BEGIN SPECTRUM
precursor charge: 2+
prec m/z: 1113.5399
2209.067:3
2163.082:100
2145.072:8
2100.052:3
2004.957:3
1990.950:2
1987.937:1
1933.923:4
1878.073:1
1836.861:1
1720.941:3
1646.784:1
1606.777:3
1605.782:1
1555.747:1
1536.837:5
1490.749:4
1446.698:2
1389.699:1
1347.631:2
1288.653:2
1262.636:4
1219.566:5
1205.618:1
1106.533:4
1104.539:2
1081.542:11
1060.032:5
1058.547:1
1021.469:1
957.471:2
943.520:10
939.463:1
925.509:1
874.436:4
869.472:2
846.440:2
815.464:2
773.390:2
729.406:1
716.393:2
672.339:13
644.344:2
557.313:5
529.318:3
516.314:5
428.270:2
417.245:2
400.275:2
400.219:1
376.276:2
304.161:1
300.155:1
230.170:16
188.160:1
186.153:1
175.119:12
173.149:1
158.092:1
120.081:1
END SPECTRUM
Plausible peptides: {"(+229.16)-PTEDTTM(+15.99)FDQVAEVIER": 0.99}
Modified residues: a TMT 6/10/11-plex tag on the N-terminus and oxidation on M7
Formula: C92[13C]4H153N22[15N]O35S
Calculated monoisotopic mass: 2225.0725 Da
Bond coverage: 14 of 16
Source protein: NifU family protein (nfuA, A0A0D1J5Y0)
Species: Staphylococcus aureus
Fragment matches:
230.170,tag ion
672.339,b4
175.119,y1
1081.542,precursor-CH4SO²⁺
943.520,y8
557.313,b3
1219.566,b9-CH4SO
516.314,y4
874.436,b6
1490.749,y13-CH4SO
529.318,a3
773.390,b5
428.270,b2
1347.631,b10-CH4SO
1446.698,b11-CH4SO
957.471,b7-CH4SO
846.440,a6
716.393,y6
644.344,a4
400.275,a2
1104.539,precursor-H2O²⁺
1288.653,y11-CH4SO
417.245,y3
815.464,y7
1058.547,y9
1021.469,b7
120.081,immonium F
304.161,y2
1205.618,y10
1605.782,y14-CH4SO
1389.699,y12-CH4SO
400.219,y3-NH3
300.155,internal VAE
925.509,y8-H2O
1646.784,b13-CH4SO
158.092,y1-NH3

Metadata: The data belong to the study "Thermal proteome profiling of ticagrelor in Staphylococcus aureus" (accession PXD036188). Organism: Staphylococcus aureus. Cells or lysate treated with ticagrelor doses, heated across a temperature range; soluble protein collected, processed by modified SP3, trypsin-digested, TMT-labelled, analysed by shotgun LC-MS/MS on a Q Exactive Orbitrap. Experimental condition: tmt mix: ticagrelor doses and temperatures (2D thermal proteome profiling). Proteins were subjected to digestion with trypsin. Measurements were performed with Q Exactive as the instrument.